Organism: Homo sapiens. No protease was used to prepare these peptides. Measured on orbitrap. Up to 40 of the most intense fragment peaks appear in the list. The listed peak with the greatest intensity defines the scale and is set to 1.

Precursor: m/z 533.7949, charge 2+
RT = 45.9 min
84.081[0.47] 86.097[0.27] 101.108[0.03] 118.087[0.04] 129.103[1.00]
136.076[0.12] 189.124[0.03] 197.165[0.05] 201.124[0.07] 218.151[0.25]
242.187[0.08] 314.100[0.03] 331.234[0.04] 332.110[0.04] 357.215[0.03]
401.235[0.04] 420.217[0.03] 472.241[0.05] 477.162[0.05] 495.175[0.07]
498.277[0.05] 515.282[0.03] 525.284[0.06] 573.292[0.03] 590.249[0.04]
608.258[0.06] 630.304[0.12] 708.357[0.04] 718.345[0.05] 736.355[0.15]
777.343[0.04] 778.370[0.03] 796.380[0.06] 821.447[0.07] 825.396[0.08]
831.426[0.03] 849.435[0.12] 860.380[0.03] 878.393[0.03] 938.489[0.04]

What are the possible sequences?
KLDDTYIKA, 99%

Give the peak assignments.
84.081 [Imm-K-NH3] | 86.097 [Imm-L/I] | 101.108 [a1+] | 136.076 [Imm-Y] | 201.124 [y2-NH3+] | 218.151 [y2+] | 242.187 [b2+] | 314.100 [internal DDT-H2O] | 331.234 [y3+] | 332.110 [internal DDT] | 357.215 [b3+] | 472.241 [b4+] | 495.175 [internal DDTY] | 525.284 [prec-NH3++] | 573.292 [b5+] | 708.357 [a6+] | 718.345 [b6-H2O+] | 736.355 [b6+] | 821.447 [a7+] | 825.396 [y7+] | 831.426 [b7-H2O+] | 849.435 [b7+] | 938.489 [y8+]

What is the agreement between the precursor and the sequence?
The calculated m/z is 533.7926, so the error is +4.3 ppm.

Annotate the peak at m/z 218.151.
What appears at m/z 218.151 is y2+, namely the last 2 residues (KA), charge 1+.

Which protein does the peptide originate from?
DnaJ homolog subfamily C member 7 (DNAJC7, Q99615), residues 322 to 330.

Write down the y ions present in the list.
y2, y3, y7 and y8.